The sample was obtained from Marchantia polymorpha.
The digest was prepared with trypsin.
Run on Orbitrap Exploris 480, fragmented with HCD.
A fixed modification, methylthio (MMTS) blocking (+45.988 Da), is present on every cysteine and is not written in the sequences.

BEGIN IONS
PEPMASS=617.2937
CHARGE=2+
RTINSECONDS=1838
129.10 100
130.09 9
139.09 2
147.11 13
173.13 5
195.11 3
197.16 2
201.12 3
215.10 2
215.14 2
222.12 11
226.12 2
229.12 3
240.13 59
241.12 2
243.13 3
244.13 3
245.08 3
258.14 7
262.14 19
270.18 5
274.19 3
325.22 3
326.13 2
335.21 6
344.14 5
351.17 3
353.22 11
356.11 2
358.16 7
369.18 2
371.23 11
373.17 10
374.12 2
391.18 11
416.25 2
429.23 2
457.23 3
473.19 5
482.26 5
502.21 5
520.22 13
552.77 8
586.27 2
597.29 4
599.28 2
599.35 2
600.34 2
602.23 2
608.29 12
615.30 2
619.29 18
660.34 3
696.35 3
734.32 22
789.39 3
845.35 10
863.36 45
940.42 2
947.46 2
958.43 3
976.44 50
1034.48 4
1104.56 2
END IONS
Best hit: EKIEDVEEDK
P(correct): 99%
Other contenders: none close
Modified residues: none
Formula: C51H84N12O23
Calculated mass: 1232.5772 Da
Error: -3.5 ppm
Share of listed intensity explained: 86%
Bond coverage: 9 of 9
Neutral mass: 1232.573 Da
Residues the ladder does not order: none
Assignments:
mz,ion
129.10,y1-H2O
130.09,y1-NH3
147.11,y1
201.12,internal-VE-CO
215.10,internal-DV
215.14,internal-IE-CO
229.12,internal-VE
240.13,b2-H2O
241.12,b2-NH3
243.13,internal-IE
244.13,y2-H2O
245.08,internal-ED
258.14,b2
262.14,y2
326.13,internal-EDV-H2O
344.14,internal-EDV
353.22,b3-H2O
356.11,internal-EED-H2O
358.16,internal-IED
371.23,b3
373.17,y3-H2O
374.12,internal-EED
391.18,y3
457.23,internal-IEDV
473.19,internal-EDVE
482.26,b4-H2O
502.21,y4-H2O
520.22,y4
552.77,y9 2+
597.29,b5-H2O
608.29,precursor-H2O 2+
615.30,b5
619.29,y5
696.35,b6-H2O
734.32,y6
845.35,y7-H2O
863.36,y7
958.43,y8-H2O
976.44,y8